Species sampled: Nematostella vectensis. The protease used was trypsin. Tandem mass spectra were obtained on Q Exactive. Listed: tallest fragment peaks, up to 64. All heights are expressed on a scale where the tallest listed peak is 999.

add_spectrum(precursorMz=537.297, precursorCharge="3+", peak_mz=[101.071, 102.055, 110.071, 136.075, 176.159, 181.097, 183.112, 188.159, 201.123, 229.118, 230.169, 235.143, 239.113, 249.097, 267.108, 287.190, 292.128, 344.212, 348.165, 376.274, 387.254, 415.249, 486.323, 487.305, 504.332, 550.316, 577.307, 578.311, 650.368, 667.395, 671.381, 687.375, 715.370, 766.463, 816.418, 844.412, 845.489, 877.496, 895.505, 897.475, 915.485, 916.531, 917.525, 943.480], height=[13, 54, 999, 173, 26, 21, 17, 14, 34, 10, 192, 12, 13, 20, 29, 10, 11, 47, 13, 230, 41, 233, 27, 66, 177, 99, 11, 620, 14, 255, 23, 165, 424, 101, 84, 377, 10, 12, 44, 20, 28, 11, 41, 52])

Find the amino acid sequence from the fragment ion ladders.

A neutral mass of 1608.869 Da follows from the precursor at m/z 537.297 with charge 3+.

y fragments, read from the C-terminus, starting with one water and one proton (19.018):
y1 376.274: +357.256 = K(+229.16)
y2 504.332: +128.058 = Q
y3 667.395: +163.063 = Y
y4 766.463: +99.068 = V
y5 895.505: +129.042 = E
Gap from the last y ion to MH+: 714.37 = a gap of unknown composition

b fragments, read from the N-terminus, starting with one proton (1.007):
b1 344.212: +343.205 = N with the terminal +229.16
b2 415.249: +71.037 = A
b3 578.311: +163.062 = Y
b4 715.370: +137.059 = H
b5 844.412: +129.042 = E
b6 943.480: +99.068 = V
Remainder from the last b ion to MH+ minus water: 648.39 = a gap of unknown composition

Calculated mass 1608.867 Da; matched peptide (tmt)-NAYHEVYQK(tmt).

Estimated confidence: 99%
Marked peaks:
101.071: imm(Q)
102.055: imm(E)
110.071: imm(H)
136.075: imm(Y)
201.123: internal-EV-CO
229.118: internal-EV
230.169: tag ion
239.113: internal-HE-CO
249.097: internal-HE-H2O
267.108: internal-HE
292.128: internal-YQ
344.212: b1
376.274: y1
387.254: a2
415.249: b2
486.323: y2-H2O
487.305: y2-NH3
504.332: y2
550.316: a3
578.311: b3
650.368: y3-NH3
667.395: y3
687.375: a4
715.370: b4
766.463: y4
816.418: a5
844.412: b5
877.496: y5-H2O
895.505: y5
915.485: a6
943.480: b6